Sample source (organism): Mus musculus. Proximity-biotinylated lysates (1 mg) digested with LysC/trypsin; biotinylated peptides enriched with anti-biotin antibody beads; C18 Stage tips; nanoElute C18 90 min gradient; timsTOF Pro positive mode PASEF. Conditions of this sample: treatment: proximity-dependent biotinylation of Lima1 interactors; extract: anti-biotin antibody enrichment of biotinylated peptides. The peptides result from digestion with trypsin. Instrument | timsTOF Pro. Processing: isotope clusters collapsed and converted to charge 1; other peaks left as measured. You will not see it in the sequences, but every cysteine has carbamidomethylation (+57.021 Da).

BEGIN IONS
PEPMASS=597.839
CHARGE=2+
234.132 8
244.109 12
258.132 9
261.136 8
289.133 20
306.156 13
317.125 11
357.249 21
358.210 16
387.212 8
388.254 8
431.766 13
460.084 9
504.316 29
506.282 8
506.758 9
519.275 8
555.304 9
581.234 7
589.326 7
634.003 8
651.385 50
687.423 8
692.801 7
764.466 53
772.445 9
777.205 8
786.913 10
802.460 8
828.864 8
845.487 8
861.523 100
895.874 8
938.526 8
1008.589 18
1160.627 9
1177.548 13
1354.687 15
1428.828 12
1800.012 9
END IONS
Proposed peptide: WFPIFFPIK
Confidence: high, 99%
Calculated monoisotopic mass: 1193.6637 Da | Explained intensity: 51% | Cleavages seen: 6 of 8 | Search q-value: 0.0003 | Protein: Protein arginine N-methyltransferase 5 (Prmt5, Q8CIG8) | Residues: 579-587 | Neutral mass: 1193.663 Da | Peptide ends: one end was not made by the enzyme | Residues the ladder does not order: P7-K9
Annotation: 306.156 a2+; 357.249 y3+; 358.210 int FPI; 504.316 y4+; 589.326 precursor-NH3++; 651.385 y5+; 764.466 y6+; 861.523 y7+; 1008.589 y8+